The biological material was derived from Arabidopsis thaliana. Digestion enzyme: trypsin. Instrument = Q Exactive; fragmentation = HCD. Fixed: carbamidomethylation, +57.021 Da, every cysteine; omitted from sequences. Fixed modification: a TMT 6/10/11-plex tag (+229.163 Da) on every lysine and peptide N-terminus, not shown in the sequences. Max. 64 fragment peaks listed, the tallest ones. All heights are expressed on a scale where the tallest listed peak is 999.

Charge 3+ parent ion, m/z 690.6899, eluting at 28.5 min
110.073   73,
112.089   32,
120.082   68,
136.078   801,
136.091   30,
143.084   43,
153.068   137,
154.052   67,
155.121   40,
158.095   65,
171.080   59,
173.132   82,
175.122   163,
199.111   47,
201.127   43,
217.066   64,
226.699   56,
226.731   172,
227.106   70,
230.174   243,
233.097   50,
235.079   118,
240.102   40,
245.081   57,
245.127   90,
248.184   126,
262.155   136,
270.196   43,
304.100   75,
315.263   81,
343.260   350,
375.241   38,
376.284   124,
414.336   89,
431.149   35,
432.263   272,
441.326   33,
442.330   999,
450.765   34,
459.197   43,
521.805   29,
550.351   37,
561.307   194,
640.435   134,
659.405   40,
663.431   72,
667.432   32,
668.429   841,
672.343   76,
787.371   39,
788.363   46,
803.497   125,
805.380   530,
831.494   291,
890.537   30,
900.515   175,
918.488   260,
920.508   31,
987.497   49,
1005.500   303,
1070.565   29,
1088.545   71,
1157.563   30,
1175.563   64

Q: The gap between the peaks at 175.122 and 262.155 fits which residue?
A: Spacing 87.033 -> serine (S), residue mass 87.032.

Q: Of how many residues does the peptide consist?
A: Residue count: 16.

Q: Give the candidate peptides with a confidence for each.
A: LVPEYSM(ox)SLDEEGISR - 99%

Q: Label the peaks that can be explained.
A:
  112.089 immonium R-17
  136.078 immonium Y
  158.095 y1-17
  173.132 int(SL-28)
  175.122 y1
  199.111 int(PE-28)
  201.127 int(SL)
  217.066 int(SM(ox)-18)
  227.106 int(PE)
  230.174 whole tag
  235.079 int(SM(ox))
  245.081 int(DE)
  245.127 y2-17
  262.155 y2
  315.263 a1
  343.260 b1
  375.241 y3
  414.336 a2
  431.149 int(DEEG)
  432.263 y4
  442.330 b2
  561.307 y5
  640.435 a4
  668.429 b4
  672.343 y6-18
  787.371 y7-18
  803.497 a5
  805.380 y7
  831.494 b5
  900.515 b6-18
  987.497 y9-18
  1005.500 y9
  1088.545 y10-64
  1175.563 y11-64